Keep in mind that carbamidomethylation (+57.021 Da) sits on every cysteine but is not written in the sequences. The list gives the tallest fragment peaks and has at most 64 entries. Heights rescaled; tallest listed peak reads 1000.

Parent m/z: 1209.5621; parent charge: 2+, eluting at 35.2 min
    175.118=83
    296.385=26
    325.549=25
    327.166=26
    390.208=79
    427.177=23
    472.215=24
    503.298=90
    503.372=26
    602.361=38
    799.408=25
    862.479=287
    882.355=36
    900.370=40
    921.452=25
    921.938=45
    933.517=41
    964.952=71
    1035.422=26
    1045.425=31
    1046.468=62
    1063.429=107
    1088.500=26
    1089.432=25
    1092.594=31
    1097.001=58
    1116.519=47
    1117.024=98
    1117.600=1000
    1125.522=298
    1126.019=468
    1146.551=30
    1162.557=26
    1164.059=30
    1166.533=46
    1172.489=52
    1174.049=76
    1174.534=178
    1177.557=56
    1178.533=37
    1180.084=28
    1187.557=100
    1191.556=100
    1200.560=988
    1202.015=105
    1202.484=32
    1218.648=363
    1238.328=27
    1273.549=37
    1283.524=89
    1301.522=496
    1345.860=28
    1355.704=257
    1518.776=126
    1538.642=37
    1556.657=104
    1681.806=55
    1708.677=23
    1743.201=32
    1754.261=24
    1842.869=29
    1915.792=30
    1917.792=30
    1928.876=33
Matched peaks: 175.118 y1, 327.166 b4, 390.208 y3, 472.215 b5-H2O, 503.298 y4, 602.361 y5, 862.479 y7, 882.355 b8-H2O, 900.370 b8, 921.452 y15^2+, 933.517 y8, 964.952 y16^2+, 1035.422 a9, 1045.425 b9-H2O, 1046.468 y17^2+, 1063.429 b9, 1088.500 y18-NH3^2+, 1097.001 y18^2+, 1116.519 y19-H2O^2+, 1117.024 y19-NH3^2+, 1117.600 y10, 1125.522 y19^2+, 1126.019 y19^2+ isotope, 1174.049 y20^2+, 1200.560 parent-H2O^2+, 1218.648 y11, 1283.524 b11-H2O, 1301.522 b11, 1355.704 y12, 1518.776 y13, 1538.642 b14-H2O, 1556.657 b14, 1681.806 y14, 1928.876 y16
Likeliest peptide: APGTYSCYYHTPSAPYVLSQR
P(correct): 99%
Other candidates: none close
Formula: C109H156N28O33S | Theoretical neutral mass: 2417.1110 Da | Explained intensity: 81% | Cleavages seen: 17 of 20 | Measured neutral mass: 2417.110 Da | Order not fixed by the main ion series: P12-S13, P15-Y16, S19-Q20

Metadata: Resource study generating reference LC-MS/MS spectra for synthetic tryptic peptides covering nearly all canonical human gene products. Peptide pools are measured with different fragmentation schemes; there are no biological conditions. Conditions of this sample: run type: standard. Fragmentation by HCD. The sample consists of synthetic peptides.